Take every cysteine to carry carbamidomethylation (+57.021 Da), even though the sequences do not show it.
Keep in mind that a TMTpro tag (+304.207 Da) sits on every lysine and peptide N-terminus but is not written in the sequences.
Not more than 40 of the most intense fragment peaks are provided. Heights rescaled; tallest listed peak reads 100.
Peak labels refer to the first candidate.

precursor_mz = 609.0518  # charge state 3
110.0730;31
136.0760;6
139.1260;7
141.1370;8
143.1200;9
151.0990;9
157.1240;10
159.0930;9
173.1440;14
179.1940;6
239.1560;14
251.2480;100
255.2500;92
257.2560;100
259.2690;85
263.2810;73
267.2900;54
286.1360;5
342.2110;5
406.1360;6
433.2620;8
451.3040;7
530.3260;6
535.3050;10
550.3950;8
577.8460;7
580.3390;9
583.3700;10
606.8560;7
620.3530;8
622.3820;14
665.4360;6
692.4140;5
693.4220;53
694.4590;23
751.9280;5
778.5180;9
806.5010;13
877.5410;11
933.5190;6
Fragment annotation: 550.40 (y2), 622.38 (b3), 693.42 (b4), 806.50 (b5), 877.54 (b6)
Possible sequences:
1. FIGAIAIGDLVK	60%
Precursor neutral mass: 1824.134 Da

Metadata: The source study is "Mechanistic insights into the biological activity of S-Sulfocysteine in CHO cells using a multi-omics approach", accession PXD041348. Sample origin: Cricetulus griseus. Sample conditions: run type: fraction series; strain: CHO-K1 GS; material: cells; extract: tryptic peptides, high pH reversed-phase fraction; fraction: fraction 4. Digestion enzyme: trypsin. For these measurements the instrument was timsTOF Pro.